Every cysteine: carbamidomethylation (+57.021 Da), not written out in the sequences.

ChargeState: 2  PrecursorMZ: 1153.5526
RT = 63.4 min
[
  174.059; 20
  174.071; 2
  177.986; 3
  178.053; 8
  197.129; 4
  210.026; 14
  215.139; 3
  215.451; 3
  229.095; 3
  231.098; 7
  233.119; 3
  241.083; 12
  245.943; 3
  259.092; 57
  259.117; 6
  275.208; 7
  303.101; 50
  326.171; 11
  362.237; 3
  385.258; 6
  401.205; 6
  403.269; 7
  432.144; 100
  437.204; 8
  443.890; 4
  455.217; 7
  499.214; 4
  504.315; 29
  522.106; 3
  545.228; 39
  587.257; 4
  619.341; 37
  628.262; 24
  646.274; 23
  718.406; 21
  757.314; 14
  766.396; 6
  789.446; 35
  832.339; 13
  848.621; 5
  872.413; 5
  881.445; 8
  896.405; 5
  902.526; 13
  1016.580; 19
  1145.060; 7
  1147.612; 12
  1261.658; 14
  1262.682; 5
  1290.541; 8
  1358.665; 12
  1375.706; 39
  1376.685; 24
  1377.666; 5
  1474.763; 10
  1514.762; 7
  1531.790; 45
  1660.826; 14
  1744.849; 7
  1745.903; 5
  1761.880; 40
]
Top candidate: [Acetyl]-MEEITEGVNNMNLAVDTQKK
Assignment confidence: 0.99
Modified residues: acetylation on the N-terminus
Molecular formula: C95H160N26O36S2
Calculated mass: 2305.0930 Da
Explained intensity: 84%
Backbone bonds with an ion: 18 of 19
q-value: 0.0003
Protein: Alba DNA/RNA-binding protein (IRP5, Q9LP53)
Residues: 1-20
Species: Arabidopsis thaliana
Precursor neutral mass: 2305.091 Da
Order not shown by the fragments: none
Annotation: b1 = 174.059 | internal IT-H2O = 197.129 | internal IT = 215.139 | internal NN = 229.095 | internal TE = 231.098 | internal EE-H2O = 241.083 | internal EE = 259.092 | y2 = 275.208 | b2 = 303.101 | y3-H2O = 385.258 | internal ITEG = 401.205 | y3 = 403.269 | b3 = 432.144 | y4 = 504.315 | b4 = 545.228 | y5 = 619.341 | b5-H2O = 628.262 | b5 = 646.274 | y6 = 718.406 | b6-H2O = 757.314 | y14++ = 766.396 | y7 = 789.446 | b7 = 832.339 | y16++ = 881.445 | y8 = 902.526 | y9 = 1016.580 | y10 = 1147.612 | y11 = 1261.658 | b11 = 1290.541 | y12-NH3 = 1358.665 | y12 = 1375.706 | y13 = 1474.763 | y14-NH3 = 1514.762 | y14 = 1531.790 | y15 = 1660.826 | y16-NH3 = 1744.849 | y16 = 1761.880

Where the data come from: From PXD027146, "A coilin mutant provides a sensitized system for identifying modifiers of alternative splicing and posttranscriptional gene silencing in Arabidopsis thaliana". The sample was prepared from Arabidopsis thaliana. Sample details: strain: Col-0; material: seedlings; time: 2 weeks old. Digestion: trypsin. Mass spectrometer: Q Exactive. Fragmentation method: HCD.